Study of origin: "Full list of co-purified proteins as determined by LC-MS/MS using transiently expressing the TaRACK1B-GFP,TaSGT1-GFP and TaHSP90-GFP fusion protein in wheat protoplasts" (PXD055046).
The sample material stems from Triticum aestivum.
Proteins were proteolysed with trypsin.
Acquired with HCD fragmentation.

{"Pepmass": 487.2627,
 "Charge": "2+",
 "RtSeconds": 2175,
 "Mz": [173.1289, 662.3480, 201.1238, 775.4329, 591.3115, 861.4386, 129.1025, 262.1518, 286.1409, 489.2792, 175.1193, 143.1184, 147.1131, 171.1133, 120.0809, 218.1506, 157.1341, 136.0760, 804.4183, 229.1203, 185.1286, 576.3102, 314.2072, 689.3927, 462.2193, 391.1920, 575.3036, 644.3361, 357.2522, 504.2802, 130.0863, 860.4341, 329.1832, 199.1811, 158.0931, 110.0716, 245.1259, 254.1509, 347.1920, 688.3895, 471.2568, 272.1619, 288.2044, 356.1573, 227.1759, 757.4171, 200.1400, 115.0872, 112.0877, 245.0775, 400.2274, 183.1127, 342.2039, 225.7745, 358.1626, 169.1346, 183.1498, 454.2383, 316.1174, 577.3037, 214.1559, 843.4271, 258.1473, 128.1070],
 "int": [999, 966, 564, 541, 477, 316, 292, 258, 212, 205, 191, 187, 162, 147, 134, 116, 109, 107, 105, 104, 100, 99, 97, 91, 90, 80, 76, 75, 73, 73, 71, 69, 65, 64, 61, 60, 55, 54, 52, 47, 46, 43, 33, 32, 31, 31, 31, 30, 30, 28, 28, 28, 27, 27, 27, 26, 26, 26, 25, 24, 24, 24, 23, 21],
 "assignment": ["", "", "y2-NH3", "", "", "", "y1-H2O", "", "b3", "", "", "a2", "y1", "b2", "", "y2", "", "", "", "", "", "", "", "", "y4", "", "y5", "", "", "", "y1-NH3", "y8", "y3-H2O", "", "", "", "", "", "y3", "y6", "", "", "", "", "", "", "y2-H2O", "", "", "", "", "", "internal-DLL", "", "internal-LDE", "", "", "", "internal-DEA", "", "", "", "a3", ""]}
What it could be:
1. LGDLLDEAK | near certain
Modifications: none
Formula: C42H72N10O16
Theoretical neutral mass: 972.5128 Da